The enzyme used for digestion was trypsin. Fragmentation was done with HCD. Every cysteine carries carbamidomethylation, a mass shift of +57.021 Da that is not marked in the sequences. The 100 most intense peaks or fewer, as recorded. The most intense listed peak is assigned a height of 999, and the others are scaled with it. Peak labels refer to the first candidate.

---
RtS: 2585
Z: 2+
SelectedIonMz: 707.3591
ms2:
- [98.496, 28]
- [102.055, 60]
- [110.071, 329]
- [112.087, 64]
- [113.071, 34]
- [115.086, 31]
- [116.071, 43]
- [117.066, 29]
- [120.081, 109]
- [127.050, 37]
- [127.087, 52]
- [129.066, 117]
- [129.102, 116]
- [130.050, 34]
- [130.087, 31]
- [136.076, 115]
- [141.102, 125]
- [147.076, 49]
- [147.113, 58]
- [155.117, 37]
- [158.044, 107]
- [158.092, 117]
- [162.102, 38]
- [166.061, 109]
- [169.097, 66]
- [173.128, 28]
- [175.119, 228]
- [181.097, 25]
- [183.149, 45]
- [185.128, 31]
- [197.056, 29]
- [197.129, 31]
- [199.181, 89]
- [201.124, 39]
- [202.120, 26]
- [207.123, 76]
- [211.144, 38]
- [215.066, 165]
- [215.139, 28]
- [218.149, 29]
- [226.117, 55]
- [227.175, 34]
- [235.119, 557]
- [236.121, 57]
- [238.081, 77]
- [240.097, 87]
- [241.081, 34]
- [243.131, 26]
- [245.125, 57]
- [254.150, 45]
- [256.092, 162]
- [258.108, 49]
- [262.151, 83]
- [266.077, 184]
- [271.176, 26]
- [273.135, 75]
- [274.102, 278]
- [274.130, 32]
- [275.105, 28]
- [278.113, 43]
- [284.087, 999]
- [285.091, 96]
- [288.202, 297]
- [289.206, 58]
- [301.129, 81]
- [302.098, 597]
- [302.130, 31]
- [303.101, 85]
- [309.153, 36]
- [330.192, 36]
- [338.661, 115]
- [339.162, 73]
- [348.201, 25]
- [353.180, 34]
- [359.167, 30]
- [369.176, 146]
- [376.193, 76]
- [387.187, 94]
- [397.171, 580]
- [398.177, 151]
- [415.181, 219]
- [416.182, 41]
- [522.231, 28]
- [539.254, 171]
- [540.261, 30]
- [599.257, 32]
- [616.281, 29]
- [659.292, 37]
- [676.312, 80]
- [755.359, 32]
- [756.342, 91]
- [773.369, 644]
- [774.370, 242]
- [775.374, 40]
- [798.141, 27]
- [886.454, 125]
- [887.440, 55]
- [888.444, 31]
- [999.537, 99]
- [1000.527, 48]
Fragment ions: 175.12 y1+ | 262.15 y2+ | 376.19 y3+ | 539.25 y4+ | 676.31 y5+ | 773.37 y6+ | 387.19 y6++ | 886.45 y7+ | 999.54 y8+ | 158.04 b1+ | 215.07 b2+ | 302.10 b3+ | 415.18 b4+ | 158.09 y1-NH3+ | 245.13 y2-NH3+ | 359.17 y3-NH3+ | 522.23 y4-NH3+ | 659.29 y5-NH3+ | 755.36 y6-H2O+ | 756.34 y6-NH3+ | 197.06 b2-H2O+ | 284.09 b3-H2O+ | 397.17 b4-H2O+ | 130.05 a1+ | 274.10 a3+ | 173.13 int. SL-CO | 183.15 int. LP-CO | 199.18 int. LL-CO | 201.12 int. SL | 207.12 int. PH-CO | 211.14 int. LP | 227.18 int. LL | 235.12 int. PH | 273.14 int. HY-CO | 278.11 int. YN | 301.13 int. HY | 348.20 int. LPH | 599.26 int. PHYNS | 102.06 Imm-E | 110.07 Imm-H | 112.09 Imm-R-NH3 | 136.08 Imm-Y | 236.12 int. PH M+1 | 275.11 a3+ M+1 | 285.09 b3-H2O+ M+1 | 302.13 int. HY M+1 | 303.10 b3+ M+1 | 398.18 b4-H2O+ M+1 | 416.18 b4+ M+1 | 540.26 y4+ M+1 | 774.37 y6+ M+1 | 775.37 y6+ M+2
Proposed sequence: (fo)-EGSLLLPHYNSR
Confidence in the match: 45%
Alternatives: (fo)-EGSILLPHYNSR (confidence 45%)